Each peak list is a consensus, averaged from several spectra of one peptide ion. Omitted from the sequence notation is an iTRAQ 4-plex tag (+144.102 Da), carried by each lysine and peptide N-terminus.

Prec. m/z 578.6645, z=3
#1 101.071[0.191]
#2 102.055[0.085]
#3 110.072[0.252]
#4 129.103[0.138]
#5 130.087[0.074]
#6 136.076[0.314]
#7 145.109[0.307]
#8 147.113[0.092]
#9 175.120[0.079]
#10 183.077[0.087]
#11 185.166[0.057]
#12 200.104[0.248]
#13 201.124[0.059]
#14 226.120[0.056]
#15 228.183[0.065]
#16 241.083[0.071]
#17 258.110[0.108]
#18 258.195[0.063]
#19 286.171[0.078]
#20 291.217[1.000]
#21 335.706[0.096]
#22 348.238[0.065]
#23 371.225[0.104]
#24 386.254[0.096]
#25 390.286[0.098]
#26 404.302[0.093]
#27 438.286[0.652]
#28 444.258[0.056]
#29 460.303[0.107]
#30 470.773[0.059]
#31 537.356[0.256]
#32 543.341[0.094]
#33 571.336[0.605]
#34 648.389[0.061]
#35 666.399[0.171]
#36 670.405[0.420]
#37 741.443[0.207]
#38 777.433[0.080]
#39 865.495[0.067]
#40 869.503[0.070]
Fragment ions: imm Q = 101.071 | imm E = 102.055 | whole tag = 145.109 | int. AQ = 200.104 | int. QE = 258.110 | b1 = 258.195 | y1 = 291.217 | b2 = 386.254 | y2 = 438.286 | y3 = 537.356 | a4 = 543.341 | b4 = 571.336 | y4-H2O = 648.389 | y4 = 666.399 | b5 = 670.405 | b6 = 741.443 | y5-NH3 = 777.433 | y6 = 865.495 | b7 = 869.503
Call: IQGQVAQAQEVFK (prob. 99%)
Chemical formula: C72[13C]6H128N20[15N]2O22; Matched intensity: 69%

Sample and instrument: Species sampled: Plasmodium falciparum. Fragmentation = HCD.